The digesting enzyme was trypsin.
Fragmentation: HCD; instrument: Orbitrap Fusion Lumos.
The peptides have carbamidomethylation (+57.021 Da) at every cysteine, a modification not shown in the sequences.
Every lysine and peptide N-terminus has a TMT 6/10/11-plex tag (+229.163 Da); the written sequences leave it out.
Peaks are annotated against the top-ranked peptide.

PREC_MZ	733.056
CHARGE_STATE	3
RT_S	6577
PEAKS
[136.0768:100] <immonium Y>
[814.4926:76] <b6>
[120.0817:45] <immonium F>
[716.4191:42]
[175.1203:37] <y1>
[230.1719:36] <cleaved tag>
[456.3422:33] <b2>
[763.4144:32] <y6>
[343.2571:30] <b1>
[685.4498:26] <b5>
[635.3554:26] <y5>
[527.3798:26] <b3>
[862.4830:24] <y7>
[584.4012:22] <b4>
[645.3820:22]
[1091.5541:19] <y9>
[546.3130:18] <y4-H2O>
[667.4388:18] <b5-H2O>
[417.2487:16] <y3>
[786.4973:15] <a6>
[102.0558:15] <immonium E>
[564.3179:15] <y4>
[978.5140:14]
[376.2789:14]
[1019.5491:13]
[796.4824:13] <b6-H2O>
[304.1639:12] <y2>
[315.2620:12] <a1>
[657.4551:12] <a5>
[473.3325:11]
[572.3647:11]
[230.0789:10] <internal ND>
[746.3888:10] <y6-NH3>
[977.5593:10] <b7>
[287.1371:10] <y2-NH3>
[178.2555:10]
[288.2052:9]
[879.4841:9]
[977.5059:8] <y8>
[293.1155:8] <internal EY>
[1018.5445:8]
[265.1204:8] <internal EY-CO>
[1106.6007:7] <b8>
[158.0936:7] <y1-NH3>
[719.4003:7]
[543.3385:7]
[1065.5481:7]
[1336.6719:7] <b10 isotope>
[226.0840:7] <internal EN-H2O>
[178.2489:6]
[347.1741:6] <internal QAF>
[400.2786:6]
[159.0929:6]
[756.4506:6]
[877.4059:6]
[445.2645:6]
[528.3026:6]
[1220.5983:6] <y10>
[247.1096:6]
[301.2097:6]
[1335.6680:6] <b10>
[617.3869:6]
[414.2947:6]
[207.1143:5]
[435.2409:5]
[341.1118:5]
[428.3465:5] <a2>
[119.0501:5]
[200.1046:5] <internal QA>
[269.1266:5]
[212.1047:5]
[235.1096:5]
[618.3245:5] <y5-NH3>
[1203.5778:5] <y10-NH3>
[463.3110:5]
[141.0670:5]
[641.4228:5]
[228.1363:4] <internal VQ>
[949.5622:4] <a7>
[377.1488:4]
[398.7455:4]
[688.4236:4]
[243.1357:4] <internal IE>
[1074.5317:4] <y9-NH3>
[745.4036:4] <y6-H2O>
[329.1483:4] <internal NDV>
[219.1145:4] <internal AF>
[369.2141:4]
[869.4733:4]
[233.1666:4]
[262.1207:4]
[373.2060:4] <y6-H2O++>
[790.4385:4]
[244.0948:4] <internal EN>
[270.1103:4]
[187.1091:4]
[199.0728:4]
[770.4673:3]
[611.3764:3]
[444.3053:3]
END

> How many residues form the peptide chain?
Residues: 17.

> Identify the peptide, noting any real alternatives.
  LIAGTEYENDVQAFIER (0.99)

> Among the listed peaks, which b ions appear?
b1, b2, b3, b4, b5, b6, b7, b8 and b10.

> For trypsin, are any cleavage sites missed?
There are none.

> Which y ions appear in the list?
y1, y2, y3, y4, y5, y6, y7, y8, y9 and y10.